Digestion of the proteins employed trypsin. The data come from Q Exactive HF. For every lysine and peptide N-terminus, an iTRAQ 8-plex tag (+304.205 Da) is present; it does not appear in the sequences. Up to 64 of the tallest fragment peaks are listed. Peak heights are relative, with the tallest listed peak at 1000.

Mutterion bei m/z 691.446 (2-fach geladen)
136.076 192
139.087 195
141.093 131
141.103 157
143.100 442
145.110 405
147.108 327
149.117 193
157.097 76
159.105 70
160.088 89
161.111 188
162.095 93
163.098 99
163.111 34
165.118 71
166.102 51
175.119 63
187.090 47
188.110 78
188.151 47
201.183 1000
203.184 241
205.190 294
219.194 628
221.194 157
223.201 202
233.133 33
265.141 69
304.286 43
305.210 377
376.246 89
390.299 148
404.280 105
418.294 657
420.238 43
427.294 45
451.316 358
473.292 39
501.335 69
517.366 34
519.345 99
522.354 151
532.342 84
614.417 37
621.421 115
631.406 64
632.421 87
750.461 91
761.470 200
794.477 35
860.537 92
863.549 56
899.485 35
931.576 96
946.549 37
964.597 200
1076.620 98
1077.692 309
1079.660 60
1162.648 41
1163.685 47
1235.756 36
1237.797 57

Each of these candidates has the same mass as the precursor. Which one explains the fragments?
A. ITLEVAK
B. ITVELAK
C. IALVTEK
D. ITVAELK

(A)
Matched ions (b and y): 12 for A, 8 for B, 4 for C and 6 for D.

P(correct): 99%
Peak assignments:
451.316  y1
522.354  y2
621.421  y3
750.461  y4
863.549  y5
964.597  y6
418.294  b1
519.345  b2
632.421  b3
761.470  b4
860.537  b5
931.576  b6
501.335  b2-H2O
614.417  b3-H2O
390.299  a1
305.210  intact tag